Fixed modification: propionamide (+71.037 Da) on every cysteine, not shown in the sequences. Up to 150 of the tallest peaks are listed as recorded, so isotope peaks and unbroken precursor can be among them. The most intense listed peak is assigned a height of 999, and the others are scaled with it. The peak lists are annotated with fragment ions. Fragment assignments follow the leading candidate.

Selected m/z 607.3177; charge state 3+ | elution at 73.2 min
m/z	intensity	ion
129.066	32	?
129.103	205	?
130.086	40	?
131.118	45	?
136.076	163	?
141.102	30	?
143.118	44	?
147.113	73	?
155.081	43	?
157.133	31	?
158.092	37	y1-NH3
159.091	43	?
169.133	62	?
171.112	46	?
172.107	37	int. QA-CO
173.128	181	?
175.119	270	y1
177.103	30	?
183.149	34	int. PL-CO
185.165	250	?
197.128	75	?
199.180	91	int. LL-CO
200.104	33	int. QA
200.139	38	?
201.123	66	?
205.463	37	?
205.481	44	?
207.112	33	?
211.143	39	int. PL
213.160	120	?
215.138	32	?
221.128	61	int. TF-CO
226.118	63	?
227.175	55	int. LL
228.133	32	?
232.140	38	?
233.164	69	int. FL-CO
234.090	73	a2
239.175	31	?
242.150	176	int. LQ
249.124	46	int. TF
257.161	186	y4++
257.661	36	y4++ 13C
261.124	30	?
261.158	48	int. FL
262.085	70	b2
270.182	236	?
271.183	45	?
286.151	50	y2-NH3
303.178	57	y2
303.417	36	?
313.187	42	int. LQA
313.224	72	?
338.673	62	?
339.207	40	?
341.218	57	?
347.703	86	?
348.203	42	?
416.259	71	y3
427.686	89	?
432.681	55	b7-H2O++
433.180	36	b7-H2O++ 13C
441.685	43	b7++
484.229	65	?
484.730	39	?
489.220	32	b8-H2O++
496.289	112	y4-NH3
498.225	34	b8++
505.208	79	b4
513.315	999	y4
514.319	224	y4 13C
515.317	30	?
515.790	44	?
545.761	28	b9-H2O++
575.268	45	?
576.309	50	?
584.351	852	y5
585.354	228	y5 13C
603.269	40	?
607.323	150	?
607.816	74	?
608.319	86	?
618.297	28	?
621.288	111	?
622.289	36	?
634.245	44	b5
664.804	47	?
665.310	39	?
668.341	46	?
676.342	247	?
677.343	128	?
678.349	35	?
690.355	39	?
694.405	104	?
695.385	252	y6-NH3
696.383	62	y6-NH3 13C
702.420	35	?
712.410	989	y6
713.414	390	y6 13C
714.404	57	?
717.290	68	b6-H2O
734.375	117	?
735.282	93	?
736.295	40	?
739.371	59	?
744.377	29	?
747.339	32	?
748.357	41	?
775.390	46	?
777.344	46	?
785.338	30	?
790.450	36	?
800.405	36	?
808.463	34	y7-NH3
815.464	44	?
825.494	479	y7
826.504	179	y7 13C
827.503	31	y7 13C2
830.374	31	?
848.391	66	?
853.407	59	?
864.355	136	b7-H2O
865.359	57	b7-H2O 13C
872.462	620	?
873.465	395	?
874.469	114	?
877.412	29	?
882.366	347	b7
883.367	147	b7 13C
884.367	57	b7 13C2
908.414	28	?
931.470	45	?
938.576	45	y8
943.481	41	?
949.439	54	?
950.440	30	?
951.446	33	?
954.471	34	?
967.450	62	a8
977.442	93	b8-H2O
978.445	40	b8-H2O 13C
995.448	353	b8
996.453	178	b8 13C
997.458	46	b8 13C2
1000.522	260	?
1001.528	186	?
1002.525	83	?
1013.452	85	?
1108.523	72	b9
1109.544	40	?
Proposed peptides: {"SCKDETFLLQAPLQR": "99%"}
Monoisotopic mass: 1818.9298 Da
Mass error: +0.8 ppm
Explained intensity: 54%
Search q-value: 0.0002
Observed mass: 1818.931 Da
Order not shown by the fragments: S1-C2, K3-D4, T6-F7

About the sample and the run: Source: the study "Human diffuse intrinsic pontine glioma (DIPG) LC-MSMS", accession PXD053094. The sample was obtained from Homo sapiens. Conditions of this sample: material: anti-Flag immunoprecipitate from whole-cell lysate; extract: Flag affinity pull-down, SDS-PAGE gel bands. Peptides were generated by digestion with trypsin. Spectra were recorded on Q Exactive HF using HCD fragmentation.